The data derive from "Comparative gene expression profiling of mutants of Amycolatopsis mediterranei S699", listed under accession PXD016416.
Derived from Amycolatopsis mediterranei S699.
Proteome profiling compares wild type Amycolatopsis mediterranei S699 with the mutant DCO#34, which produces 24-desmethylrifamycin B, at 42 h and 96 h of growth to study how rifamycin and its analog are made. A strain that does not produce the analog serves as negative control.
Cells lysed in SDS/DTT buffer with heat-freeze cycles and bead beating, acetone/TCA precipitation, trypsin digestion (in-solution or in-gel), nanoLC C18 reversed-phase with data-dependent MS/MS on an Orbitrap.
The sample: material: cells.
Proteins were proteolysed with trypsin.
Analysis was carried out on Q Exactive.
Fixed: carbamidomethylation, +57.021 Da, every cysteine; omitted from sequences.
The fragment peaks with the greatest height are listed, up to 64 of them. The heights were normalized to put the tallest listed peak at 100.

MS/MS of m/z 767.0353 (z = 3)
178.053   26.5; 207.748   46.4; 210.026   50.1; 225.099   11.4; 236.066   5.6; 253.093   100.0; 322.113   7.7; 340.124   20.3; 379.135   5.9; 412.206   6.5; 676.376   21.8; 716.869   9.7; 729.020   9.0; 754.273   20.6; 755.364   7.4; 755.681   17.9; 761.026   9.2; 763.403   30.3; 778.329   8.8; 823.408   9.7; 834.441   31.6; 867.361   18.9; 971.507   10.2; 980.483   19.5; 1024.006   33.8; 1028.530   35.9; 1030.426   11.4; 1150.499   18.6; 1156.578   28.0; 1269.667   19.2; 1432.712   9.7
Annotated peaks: 225.099 a2, 253.093 b2, 322.113 b3-H2O, 340.124 b3, 379.135 b4-H2O, 676.376 y6, 716.869 y13++, 754.273 b8, 761.026 parent-H2O+++, 763.403 y7, 834.441 y8, 867.361 b9, 971.507 y9, 980.483 y19++, 1024.006 y20++, 1028.530 y10, 1030.426 b10, 1156.578 y11, 1269.667 y12, 1432.712 y13
Leading candidate: DHSGGGDQIYIQGHASPGIYAR
Match confidence: almost certain
Also possible: none
Theoretical neutral mass: 2298.0778 Da
Bond coverage: 11 of 21
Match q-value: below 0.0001
Protein match: Pyruvate dehydrogenase E1 component (aceE, A0A9R0NTZ8)
Residues: 151-172
Protein's organism: Amycolatopsis mediterranei
Observed mass: 2298.084 Da
Order taken from the database: D1-H2, G4-Q8, P17-R22